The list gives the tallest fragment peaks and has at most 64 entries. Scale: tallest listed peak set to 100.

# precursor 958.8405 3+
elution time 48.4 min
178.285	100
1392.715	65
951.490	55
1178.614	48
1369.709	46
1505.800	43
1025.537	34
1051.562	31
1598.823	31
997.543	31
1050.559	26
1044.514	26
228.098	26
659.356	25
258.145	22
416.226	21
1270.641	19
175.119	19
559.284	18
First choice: DSSLRVPNGVSGTVIDVQVFTRDGVEK, probable
Chemical formula: C123H204N36O43
Mass error: +4.0 ppm
Bond coverage: 8 of 26
Species: Escherichia coli
Precursor neutral mass: 2873.500 Da
Order taken from the database: D1-R5, V6-V10, S11-T13, D16-V17, F20-K27
Ions assigned: y12 = 1392.715, y8 = 951.490, y10 = 1178.614, b14 = 1369.709, y13 = 1505.800, b10 = 1025.537, y9 isotope = 1051.562, a10 = 997.543, y9 = 1050.559, y2-18 = 258.145, b13 = 1270.641, b5 = 559.284

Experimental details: Sample species: Escherichia coli. The study develops and validates false-discovery-rate estimation for protein-protein interactions identified by crosslinking mass spectrometry in E. coli. In this dataset, complexes affinity-purified from E. coli K12 strains with endogenously SPA-tagged RpoB, NusG or YacL were crosslinked with the photoactivatable crosslinker sulfo-SDA. Crosslinked peptides were separated by size exclusion and acquired per fraction in duplicate injections to map the binding site of YacL on RNA polymerase. Recorded for this sample: run type: fraction series; strain: K12; material: affinity pull-down eluate from cell lysate; genotype: SPA-tagged yacL; treatment: anti-FLAG pull-down, bait YacL; extract: sulfo-SDA crosslinked tryptic peptides, peptide size exclusion fraction; fraction: SEC fraction 07. Peptides were produced with trypsin as the protease. Instrument | Orbitrap Fusion Lumos.